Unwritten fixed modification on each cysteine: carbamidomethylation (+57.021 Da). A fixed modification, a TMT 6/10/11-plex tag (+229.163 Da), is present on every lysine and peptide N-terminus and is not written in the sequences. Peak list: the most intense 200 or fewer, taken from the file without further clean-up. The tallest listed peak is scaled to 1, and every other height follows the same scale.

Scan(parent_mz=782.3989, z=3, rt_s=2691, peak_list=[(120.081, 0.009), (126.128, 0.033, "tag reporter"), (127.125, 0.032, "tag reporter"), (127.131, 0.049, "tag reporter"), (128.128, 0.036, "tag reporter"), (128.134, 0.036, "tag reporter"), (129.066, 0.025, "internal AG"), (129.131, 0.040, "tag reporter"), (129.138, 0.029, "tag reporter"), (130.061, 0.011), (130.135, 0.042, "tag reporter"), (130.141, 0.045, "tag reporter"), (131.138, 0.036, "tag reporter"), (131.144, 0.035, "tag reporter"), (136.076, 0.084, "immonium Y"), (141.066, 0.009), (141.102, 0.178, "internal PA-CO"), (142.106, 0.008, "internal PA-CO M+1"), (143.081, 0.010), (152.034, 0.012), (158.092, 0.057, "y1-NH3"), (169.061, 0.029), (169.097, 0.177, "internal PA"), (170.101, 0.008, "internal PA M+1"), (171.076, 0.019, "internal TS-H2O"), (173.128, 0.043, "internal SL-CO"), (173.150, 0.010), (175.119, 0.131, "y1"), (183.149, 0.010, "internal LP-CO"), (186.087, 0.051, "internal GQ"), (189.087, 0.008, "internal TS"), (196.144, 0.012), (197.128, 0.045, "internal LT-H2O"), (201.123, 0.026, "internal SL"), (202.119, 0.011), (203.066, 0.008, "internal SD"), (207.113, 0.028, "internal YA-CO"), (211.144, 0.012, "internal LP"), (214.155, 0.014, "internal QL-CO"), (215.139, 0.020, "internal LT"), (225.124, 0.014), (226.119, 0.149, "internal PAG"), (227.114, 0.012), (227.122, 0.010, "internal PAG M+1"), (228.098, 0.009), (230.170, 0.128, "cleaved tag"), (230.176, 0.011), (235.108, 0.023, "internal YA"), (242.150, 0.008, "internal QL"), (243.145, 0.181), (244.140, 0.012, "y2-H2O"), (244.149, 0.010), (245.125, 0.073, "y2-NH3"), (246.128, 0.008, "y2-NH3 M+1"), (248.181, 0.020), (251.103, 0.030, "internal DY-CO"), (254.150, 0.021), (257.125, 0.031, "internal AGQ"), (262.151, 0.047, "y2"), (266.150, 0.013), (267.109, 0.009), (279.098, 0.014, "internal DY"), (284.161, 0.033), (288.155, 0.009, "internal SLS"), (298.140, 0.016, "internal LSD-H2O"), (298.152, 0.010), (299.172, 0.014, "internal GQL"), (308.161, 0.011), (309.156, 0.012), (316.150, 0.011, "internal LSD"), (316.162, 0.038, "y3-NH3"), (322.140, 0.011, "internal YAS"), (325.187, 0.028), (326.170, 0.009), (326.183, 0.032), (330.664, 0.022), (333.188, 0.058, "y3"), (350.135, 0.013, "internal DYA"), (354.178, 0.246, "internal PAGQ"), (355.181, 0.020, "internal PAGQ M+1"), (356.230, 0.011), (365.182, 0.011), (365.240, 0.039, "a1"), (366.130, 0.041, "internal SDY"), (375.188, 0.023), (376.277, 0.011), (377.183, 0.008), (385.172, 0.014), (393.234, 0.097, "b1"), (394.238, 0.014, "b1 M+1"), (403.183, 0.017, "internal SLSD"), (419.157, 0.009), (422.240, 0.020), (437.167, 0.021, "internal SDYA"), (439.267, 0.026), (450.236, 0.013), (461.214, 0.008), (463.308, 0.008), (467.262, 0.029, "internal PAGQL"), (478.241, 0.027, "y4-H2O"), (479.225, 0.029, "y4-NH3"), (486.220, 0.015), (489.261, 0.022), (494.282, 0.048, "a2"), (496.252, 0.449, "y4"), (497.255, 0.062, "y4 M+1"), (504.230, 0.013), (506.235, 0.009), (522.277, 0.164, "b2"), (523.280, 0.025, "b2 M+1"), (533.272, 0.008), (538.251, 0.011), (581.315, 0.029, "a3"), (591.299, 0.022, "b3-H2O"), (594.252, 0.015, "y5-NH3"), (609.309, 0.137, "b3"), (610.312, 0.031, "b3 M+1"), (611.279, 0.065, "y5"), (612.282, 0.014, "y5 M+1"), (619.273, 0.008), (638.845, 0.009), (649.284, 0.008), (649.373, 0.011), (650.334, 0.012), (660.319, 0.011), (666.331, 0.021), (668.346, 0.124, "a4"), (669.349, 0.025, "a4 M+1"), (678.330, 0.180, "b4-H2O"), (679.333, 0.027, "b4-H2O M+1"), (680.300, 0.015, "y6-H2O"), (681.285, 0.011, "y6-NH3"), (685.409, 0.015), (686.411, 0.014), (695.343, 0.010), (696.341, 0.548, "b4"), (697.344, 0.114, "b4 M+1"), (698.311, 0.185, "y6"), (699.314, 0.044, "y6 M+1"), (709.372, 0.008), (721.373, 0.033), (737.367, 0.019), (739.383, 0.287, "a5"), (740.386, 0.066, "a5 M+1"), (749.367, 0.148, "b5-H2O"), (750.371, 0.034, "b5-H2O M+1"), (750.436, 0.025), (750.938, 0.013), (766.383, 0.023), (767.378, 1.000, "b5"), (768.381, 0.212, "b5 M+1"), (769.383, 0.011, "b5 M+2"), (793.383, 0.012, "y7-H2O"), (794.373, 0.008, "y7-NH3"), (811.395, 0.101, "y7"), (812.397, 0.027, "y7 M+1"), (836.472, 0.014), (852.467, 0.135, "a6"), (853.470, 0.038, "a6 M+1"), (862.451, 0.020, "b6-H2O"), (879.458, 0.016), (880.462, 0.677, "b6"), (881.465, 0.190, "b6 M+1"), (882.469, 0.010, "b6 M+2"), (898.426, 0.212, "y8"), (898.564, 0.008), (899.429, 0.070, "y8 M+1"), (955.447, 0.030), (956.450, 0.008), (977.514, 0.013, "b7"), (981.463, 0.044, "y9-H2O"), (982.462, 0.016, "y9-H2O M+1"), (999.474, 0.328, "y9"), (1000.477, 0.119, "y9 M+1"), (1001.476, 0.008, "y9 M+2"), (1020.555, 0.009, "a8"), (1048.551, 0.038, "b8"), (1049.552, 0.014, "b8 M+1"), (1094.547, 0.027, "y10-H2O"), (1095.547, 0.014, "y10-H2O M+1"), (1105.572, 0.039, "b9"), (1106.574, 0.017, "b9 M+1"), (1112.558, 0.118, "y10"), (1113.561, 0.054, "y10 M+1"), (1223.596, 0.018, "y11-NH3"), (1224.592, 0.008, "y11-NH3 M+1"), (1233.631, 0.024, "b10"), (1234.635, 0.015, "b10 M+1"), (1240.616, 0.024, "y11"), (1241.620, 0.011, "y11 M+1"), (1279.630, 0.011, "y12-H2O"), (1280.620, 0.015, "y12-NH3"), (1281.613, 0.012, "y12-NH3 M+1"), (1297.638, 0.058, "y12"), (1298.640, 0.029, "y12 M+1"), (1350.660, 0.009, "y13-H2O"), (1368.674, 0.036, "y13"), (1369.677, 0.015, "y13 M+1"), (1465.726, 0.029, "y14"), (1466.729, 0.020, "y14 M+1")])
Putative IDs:
* YESSALPAGQLTSLSDYASR [high, 99%]
PTMs: only the fixed ones
Formula: C99[13C]4H162N25[15N]O36
Theoretical neutral mass: 2344.1750 Da
Explained intensity: 89%
From protein: Heat shock protein 75 kDa, mitochondrial (Trap1, Q5XHZ0)
Organism: Rattus norvegicus

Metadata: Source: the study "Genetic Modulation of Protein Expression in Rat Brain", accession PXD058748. Sample source (organism): Rattus norvegicus. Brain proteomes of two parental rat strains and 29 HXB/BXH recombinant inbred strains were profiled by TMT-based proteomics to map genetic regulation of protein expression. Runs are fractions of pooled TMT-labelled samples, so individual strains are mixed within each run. Sample details: material: whole brain. The proteins had been digested by trypsin. The spectra come from Orbitrap Fusion, and fragmentation was by HCD.